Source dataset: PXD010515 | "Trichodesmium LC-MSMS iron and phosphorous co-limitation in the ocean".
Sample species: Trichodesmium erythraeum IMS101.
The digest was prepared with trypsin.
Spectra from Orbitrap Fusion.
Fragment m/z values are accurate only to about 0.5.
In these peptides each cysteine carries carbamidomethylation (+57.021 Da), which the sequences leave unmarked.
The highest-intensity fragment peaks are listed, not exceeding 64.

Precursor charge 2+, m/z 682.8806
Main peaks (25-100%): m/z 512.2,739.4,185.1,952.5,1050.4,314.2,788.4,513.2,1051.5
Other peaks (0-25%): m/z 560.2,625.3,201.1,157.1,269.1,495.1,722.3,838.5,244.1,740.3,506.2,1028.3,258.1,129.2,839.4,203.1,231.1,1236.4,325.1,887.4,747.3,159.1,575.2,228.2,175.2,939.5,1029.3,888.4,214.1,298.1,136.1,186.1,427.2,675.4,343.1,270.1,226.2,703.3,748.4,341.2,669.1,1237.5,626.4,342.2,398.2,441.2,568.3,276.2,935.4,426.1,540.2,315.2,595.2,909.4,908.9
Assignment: LAEVNVNLPGNPK
Confidence: high, 99%
Modified residues: none
Molecular formula: C60H101N17O19
Error: +0.5 ppm
Intensity explained: 36%
Species: Trichodesmium erythraeum
Precursor neutral mass: 1363.747 Da
Residues the ladder does not order: L1-A2, P9-N11, P12-K13
Annotated peaks: {"a2+": 157.1, "b2+": 185.1, "y2+": 244.1, "b3+": 314.2, "y3-NH3+": 341.2, "y4-NH3+": 398.2, "y5+": 512.2, "y5+ isotope": 513.2, "y6+": 625.3, "b7-H2O+ or y7-NH3+": 722.3, "y7+": 739.4, "y8+": 838.5, "y9+": 952.5}